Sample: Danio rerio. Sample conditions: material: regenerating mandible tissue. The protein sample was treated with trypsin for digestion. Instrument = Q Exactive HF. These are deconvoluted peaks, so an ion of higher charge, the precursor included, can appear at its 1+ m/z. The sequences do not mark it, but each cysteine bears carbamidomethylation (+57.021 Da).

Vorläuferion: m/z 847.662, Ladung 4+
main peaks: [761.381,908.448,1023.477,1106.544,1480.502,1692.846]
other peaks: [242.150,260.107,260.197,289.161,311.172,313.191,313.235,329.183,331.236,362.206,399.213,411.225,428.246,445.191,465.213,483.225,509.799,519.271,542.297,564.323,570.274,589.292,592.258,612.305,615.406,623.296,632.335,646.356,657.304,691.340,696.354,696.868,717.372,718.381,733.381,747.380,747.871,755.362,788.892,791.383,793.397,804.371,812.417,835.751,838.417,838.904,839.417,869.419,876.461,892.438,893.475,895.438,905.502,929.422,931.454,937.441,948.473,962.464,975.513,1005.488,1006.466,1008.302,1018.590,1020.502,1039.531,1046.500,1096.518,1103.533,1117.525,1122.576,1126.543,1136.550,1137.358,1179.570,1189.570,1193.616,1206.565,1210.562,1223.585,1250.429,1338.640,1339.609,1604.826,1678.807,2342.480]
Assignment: QTVVNSCGTVGLVHAVANNQDSIDFDNNSALK (high, 90%)
Modified residues: only the fixed ones
Calculated monoisotopic mass: 3386.6161 Da
Intensity explained: 39%
Cleavages seen: 14 of 31
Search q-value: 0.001
Protein match: Ubiquitin carboxyl-terminal hydrolase (uchl1, Q7ZTI4)
Position in protein: 79-110
Marked peaks: y2 260.197, y3 331.236, y6 646.356, y7 761.381, y8 908.448, y9 1023.477, y10 1136.550, y11 1223.585, y11^2+ 612.305, y12 1338.640, y29^3+ 1020.502, b3 329.183, b4 428.246, b5 542.297, b10 1046.500, b11 1103.533, b22^2+ 1126.543, y9-NH3 1006.466, y11-NH3 1206.565, b3-H2O 311.172, b4-NH3 411.225, b9-H2O 929.422, b16-H2O 1604.826, b22-H2O^2+ 1117.525, int(AVA) 242.150